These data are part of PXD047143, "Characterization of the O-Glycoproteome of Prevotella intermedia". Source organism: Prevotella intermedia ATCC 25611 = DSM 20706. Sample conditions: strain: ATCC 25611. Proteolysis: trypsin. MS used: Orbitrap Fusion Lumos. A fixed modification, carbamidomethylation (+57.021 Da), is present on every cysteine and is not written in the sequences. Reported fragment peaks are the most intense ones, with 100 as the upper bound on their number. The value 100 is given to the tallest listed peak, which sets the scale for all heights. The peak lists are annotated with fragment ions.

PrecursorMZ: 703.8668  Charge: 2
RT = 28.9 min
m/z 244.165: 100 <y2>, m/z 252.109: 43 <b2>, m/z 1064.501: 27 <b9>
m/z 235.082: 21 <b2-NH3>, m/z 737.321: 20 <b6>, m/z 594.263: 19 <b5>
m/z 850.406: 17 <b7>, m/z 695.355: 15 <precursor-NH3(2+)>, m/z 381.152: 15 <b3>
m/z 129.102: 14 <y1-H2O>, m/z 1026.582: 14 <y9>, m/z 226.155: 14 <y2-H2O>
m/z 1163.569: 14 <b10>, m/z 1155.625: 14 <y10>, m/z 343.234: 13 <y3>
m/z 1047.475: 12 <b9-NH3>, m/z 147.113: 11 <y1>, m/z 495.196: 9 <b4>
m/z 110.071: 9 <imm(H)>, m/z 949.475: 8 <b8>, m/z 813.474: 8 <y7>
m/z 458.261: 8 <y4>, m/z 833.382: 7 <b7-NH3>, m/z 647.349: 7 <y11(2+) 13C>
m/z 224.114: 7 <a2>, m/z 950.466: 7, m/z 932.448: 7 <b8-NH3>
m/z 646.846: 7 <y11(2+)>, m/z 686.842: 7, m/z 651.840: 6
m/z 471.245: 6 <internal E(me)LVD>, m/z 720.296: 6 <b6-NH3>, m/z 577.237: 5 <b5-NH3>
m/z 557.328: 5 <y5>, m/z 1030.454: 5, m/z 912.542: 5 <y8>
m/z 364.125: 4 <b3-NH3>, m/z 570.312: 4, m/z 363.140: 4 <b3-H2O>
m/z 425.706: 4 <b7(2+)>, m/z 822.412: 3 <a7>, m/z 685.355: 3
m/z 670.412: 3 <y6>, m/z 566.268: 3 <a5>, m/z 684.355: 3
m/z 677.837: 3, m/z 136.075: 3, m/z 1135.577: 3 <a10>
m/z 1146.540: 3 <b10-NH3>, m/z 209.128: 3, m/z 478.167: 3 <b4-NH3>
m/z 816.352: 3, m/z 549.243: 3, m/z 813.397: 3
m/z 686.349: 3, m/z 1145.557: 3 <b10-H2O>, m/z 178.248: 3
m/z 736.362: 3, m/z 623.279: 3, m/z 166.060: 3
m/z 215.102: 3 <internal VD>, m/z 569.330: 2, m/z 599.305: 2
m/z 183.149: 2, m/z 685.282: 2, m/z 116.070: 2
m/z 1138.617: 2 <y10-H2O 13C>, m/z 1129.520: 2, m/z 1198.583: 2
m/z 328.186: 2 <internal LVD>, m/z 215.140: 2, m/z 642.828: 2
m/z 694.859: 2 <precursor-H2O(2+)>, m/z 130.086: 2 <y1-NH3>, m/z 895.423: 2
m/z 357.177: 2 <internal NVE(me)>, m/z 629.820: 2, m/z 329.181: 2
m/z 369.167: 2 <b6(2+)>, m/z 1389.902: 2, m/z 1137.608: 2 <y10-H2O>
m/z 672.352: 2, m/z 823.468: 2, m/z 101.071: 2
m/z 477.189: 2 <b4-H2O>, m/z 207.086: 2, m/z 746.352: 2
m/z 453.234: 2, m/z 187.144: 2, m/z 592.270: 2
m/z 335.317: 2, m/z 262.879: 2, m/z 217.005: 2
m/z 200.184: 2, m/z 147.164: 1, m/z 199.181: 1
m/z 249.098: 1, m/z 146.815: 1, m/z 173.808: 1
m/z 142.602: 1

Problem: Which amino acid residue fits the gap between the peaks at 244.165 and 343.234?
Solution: They sit 99.069 apart, and that matches valine (V) (residue mass 99.068).

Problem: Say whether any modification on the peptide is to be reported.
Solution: Yes. To be listed: methylation on E6.

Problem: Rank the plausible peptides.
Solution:
1) NHENVE(me)LVDVPK 0.90

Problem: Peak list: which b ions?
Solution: b2, b3, b4, b5, b6, b7, b8, b9 and b10.

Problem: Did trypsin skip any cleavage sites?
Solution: Missed cleavages: none.